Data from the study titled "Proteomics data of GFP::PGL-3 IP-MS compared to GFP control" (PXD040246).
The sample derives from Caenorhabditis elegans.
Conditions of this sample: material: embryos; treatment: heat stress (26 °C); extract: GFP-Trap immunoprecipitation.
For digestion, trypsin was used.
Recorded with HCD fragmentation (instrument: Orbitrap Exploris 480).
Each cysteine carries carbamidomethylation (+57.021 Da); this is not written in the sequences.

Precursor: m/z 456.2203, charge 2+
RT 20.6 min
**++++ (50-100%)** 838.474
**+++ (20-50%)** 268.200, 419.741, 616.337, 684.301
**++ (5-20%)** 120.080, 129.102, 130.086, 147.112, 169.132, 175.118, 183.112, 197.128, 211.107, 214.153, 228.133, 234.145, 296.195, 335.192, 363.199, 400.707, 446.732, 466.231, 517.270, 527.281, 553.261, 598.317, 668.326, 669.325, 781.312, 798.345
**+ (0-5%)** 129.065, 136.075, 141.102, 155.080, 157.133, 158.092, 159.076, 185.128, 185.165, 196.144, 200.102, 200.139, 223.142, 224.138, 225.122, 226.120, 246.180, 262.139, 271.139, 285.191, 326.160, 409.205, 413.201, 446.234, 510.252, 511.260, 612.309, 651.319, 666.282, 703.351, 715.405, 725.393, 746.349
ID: LNMSMTSK
Confidence: very high, 99%
Elemental formula: C36H66N10O13S2; Precursor error: +0.9 ppm; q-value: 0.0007; Source protein: Cullin-2 (cul-2, Q17390); Residues: 686-693; Taxon: Caenorhabditis elegans; Residues whose order the peaks leave open: none
Interpreted peaks: 147.11 [y1], 234.15 [y2], 335.19 [y3], 466.23 [y4], 553.26 [y5], 684.30 [y6], 798.35 [y7], 228.13 [b2], 129.10 [y1-18], 130.09 [y1-17], 781.31 [y7-17], 211.11 [b2-17], 200.14 [a2]